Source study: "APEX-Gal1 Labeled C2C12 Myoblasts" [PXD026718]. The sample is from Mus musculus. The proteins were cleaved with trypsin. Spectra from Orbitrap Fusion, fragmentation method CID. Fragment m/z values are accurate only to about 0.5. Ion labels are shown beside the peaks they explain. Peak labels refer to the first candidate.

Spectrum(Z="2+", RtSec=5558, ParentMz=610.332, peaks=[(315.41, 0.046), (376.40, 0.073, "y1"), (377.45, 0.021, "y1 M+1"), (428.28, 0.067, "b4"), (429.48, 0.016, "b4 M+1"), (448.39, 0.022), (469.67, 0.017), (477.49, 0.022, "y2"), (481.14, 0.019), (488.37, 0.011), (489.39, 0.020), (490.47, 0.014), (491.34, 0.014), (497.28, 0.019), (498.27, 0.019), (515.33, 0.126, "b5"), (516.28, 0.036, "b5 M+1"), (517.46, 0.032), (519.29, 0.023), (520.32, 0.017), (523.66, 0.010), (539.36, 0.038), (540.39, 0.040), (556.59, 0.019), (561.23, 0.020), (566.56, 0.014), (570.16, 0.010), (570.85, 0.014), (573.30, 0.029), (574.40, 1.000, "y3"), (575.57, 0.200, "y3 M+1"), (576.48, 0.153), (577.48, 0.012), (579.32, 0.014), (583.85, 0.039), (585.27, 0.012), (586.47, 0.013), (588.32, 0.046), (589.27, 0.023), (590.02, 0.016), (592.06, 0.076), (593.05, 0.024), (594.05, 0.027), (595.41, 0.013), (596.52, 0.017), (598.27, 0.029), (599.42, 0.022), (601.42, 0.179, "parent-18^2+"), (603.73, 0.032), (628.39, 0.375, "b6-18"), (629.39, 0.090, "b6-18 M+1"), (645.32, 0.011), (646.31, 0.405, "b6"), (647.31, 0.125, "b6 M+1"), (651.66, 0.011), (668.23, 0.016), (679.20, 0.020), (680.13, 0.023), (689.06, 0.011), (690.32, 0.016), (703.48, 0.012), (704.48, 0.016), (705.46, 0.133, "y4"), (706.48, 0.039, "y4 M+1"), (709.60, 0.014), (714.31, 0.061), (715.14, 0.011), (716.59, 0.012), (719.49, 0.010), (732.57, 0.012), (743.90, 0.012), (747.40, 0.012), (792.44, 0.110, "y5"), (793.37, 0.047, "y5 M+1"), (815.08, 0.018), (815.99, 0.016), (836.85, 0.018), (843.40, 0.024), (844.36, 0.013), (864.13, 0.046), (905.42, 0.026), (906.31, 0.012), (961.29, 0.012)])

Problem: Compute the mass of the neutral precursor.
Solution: 1218.649 Da, calculated as (m/z − 1.00728) × 2.

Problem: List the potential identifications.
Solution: DAQLSMPTK[TMT6plex] (99%)

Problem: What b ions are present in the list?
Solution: b4, b5 and b6.

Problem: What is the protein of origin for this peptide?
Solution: Collagen alpha-1(V) chain (Col5a1, O88207), residues 80 to 88.

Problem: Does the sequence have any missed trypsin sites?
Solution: None.